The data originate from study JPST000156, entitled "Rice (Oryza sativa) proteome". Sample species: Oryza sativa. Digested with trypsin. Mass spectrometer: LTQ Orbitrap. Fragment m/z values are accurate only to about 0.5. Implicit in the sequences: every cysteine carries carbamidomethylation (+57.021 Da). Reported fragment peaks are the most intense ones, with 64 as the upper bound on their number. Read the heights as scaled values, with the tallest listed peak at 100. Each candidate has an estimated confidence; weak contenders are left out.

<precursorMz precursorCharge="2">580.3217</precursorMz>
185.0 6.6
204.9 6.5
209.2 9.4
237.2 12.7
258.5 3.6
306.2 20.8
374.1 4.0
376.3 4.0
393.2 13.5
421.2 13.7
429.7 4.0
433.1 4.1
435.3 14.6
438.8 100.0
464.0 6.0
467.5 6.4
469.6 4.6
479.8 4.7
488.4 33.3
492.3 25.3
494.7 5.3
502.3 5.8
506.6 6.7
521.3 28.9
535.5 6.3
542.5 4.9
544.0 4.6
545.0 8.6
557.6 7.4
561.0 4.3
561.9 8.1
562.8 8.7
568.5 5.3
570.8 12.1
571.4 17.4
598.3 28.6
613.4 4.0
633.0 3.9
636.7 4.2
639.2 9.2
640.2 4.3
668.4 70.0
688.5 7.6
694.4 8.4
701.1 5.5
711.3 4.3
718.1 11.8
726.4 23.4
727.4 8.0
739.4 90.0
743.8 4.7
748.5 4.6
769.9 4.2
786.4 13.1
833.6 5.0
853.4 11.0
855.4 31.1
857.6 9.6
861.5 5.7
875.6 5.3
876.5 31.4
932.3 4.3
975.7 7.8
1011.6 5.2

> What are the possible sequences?
ALVHAFFAQR (confidence 0.99)

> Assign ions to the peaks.
y3 +AQR (374.1), y4 +F (521.3), y5 +F (668.4), y6 +A (739.4), y7 +H (876.5), y7^2 (438.8), y8^2 +V (488.4), y9^2 +L (545.0), b2 +AL (185.0), b4 +VH (421.2), b5 +A (492.3), b6 +F (639.2), b7 +F (786.4), b8 +A (857.6), a4 (393.2), precursor-H2O^2 (571.4), b6+i (640.2)

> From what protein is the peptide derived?
Peroxisomal fatty acid beta-oxidation multifunctional protein (MFP, Q8W1L6), residues 282 to 291; it is shared, with other genes numbering 1.

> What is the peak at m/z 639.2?
Assignment for m/z 639.2: b6, i.e. the first 6 residues (ALVHAF), charge 1+.

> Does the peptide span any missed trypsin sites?
Zero missed sites.